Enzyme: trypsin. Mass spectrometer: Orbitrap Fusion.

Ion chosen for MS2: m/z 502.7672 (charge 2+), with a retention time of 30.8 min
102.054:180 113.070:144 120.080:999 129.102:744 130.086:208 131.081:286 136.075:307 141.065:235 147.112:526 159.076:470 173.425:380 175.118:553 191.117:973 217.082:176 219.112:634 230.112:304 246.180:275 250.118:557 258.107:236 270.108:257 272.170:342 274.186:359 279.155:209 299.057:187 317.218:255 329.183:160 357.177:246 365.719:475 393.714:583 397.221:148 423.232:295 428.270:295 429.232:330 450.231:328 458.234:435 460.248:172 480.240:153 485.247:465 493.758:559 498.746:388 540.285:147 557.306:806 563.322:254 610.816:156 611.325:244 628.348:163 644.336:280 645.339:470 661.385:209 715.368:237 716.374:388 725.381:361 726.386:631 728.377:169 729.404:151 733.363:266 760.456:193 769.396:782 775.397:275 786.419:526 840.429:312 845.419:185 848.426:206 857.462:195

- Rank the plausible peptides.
  FAGTAERPR
Reliability: 99%

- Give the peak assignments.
  175.118 -> y1; 272.170 -> y2; 428.270 -> y3; 557.306 -> y4; 628.348 -> y5; 729.404 -> y6; 786.419 -> y7; 393.714 -> y7(2+); 857.462 -> y8; 429.232 -> y8(2+); 219.112 -> b2; 733.363 -> b7; 540.285 -> y4-NH3; 611.325 -> y5-NH3; 769.396 -> y7-NH3; 840.429 -> y8-NH3; 191.117 -> a2; 493.758 -> parent-H2O(2+); 230.112 -> internal AGT; 458.234 -> internal TAER; 102.054 -> imm(E); 120.080 -> imm(F)